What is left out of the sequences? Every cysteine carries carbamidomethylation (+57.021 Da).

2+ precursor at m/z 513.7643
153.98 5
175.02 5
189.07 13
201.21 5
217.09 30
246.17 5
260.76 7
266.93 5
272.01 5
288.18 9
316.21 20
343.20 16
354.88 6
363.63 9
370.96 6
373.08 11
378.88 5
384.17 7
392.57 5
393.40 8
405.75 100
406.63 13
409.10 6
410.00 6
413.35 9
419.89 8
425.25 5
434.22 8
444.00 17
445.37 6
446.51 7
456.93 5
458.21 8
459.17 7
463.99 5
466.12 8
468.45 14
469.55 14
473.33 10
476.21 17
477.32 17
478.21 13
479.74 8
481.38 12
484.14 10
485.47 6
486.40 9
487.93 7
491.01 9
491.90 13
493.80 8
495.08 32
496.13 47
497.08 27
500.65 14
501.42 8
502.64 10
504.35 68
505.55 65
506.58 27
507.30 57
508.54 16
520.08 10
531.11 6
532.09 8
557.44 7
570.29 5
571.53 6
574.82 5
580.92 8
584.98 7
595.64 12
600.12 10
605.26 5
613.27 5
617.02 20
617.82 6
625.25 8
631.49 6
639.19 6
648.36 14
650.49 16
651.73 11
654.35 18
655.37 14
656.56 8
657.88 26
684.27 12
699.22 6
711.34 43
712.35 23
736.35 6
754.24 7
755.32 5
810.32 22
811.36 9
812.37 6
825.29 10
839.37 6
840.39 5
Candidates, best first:
1. SEVGPVDAPR (prob. 99%)
Mods: none | Chemical formula: C43H71N13O16 | Calculated mass: 1025.5142 Da | Precursor mass error: -0.1 ppm | Share of listed intensity explained: 30% | Cleavages seen: 6 of 9 | Observed mass: 1025.514 Da | Stretches of unproven order: S1-E2, P5-V6, A8-P9
Assigned peaks:
- 405.75: y8++
- 504.35: precursor-H2O++
- 711.34: y7+
- 217.09: b2+
- 712.35: y7+ 13C
- 810.32: y8+
- 316.21: b3+
- 654.35: y6+
- 343.20: y3+
- 189.07: a2+
- 684.27: b7+
- 373.08: b4+
- 288.18: a3+
- 811.36: y8+ 13C
- 458.21: y4+
- 175.02: y1+

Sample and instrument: Proteins were proteolysed with trypsin. Peptide fragmentation: CID. Expect fragment mass errors of up to 0.5 m/z.